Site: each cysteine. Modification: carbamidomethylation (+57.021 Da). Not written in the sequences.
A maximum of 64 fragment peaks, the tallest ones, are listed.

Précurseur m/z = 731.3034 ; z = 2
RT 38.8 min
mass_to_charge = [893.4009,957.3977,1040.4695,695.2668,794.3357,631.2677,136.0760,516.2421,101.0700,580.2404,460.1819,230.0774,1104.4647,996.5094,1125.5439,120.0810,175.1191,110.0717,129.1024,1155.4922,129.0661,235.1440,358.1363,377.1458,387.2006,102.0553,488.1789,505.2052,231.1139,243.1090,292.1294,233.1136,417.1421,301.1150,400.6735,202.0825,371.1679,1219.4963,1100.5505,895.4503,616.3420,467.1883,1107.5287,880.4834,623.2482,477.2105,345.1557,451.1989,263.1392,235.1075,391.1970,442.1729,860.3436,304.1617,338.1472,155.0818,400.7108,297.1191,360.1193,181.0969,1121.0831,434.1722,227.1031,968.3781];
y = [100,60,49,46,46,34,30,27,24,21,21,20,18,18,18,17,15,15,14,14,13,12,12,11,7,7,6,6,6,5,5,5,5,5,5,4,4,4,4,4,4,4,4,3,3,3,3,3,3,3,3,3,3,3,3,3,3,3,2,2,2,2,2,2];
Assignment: GANDFYVDEM[Oxidation]ER
Estimated probability: 99%
Other candidates: none
Molecular formula: C61H88N16O24S
Theoretical neutral mass: 1460.5878 Da
Mass error: +3.0 ppm
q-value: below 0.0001
Order not fixed by the main ion series: G1-A2
Interpreted peaks:
101.0700  a2
102.0553  E immonium
120.0810  F immonium
129.0661  b2
136.0760  Y immonium
175.1191  y1
202.0825  internal-ND-CO
230.0774  internal-ND
235.1440  internal-YV-CO
243.1090  b3
263.1392  internal-YV
301.1150  internal-AND
304.1617  y2
358.1363  b4
377.1458  internal-NDF
387.2006  y3-CH4SO
434.1722  y3-NH3
451.1989  y3
477.2105  a5
488.1789  b5-NH3
505.2052  b5
516.2421  y4-CH4SO
580.2404  y4
631.2677  y5-CH4SO
695.2668  y5
794.3357  y6
893.4009  y7-CH4SO
957.3977  y7
1040.4695  y8-CH4SO
1104.4647  y8
1155.4922  y9-CH4SO
1219.4963  y9

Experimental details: Species sampled: Schistosoma mansoni. Conditions of this sample: material: esophageal fragment; time: adult, 45 days after mouse infection. Enzyme used for proteolysis: trypsin.